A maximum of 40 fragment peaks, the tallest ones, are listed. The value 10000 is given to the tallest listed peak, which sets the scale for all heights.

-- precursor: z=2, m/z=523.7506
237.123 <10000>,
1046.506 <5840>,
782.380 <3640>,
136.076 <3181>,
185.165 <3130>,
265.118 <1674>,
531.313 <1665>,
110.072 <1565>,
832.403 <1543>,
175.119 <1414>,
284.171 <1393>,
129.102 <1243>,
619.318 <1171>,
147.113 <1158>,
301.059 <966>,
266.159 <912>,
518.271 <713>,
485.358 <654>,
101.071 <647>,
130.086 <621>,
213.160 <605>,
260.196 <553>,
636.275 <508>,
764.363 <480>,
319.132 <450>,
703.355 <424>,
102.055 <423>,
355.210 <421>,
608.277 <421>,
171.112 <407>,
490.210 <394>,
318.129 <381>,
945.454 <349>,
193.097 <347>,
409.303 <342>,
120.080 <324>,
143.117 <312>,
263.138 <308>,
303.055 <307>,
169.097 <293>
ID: TYYTYAHK
Confidence: 99%
Mass error: -0.2 ppm
Intensity explained: 55%
Cleavages seen: 7 of 7
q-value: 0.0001
Taxon: Danio rerio
Observed mass: 1045.487 Da
Ions assigned: 237.123 (a2), 782.380 (y6), 136.076 (imm Y), 265.118 (b2), 110.072 (imm H), 284.171 (y2), 129.102 (y1-H2O), 619.318 (y5), 147.113 (y1), 266.159 (y2-H2O), 518.271 (y4), 130.086 (y1-NH3), 355.210 (y3), 945.454 (y7)

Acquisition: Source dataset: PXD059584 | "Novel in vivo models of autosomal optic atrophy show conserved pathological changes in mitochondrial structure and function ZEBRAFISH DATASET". The sample originates from Danio rerio. The protease used was trypsin. The instrument in this experiment was Q Exactive. Fragment m/z values are singly charged equivalents where a charge could be assigned, and as recorded otherwise.